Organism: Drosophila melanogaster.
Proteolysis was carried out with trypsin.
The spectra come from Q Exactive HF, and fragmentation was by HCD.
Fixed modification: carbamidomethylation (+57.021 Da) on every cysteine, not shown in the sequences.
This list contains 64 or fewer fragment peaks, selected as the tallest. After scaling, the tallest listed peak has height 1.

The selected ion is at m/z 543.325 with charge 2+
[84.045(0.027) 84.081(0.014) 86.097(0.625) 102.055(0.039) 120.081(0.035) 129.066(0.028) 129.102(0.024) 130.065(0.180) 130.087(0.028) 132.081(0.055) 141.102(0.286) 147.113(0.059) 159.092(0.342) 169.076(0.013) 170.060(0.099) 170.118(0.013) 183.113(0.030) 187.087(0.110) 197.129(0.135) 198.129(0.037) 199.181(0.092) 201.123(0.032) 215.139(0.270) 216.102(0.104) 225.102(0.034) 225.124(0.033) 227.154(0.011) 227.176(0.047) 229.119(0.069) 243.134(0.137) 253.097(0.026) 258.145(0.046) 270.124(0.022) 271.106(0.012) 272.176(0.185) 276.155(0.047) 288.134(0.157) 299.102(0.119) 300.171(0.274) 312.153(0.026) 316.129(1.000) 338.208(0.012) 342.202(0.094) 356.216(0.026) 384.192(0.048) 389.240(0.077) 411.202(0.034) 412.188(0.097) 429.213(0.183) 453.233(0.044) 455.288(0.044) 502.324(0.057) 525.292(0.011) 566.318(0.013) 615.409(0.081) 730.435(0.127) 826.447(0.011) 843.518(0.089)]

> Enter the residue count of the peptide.
Peptide length = 9 residues.

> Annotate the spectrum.
* 84.045 = imm. E-H2O
* 84.081 = imm. K-NH3
* 86.097 = imm. L/I
* 102.055 = a1
* 129.102 = y1-H2O
* 130.087 = y1-NH3
* 147.113 = y1
* 215.139 = a2
* 225.124 = b2-H2O
* 243.134 = b2
* 258.145 = y2-H2O
* 276.155 = y2
* 338.208 = b3-H2O
* 342.202 = internal ILD
* 356.216 = b3
* 389.240 = y3
* 453.233 = b4-H2O
* 455.288 = internal ILDL
* 502.324 = y4
* 566.318 = b5-H2O
* 615.409 = y5
* 730.435 = y6
* 843.518 = y7

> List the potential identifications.
- EILDLLLEK: almost certain

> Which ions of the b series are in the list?
b2 and b3.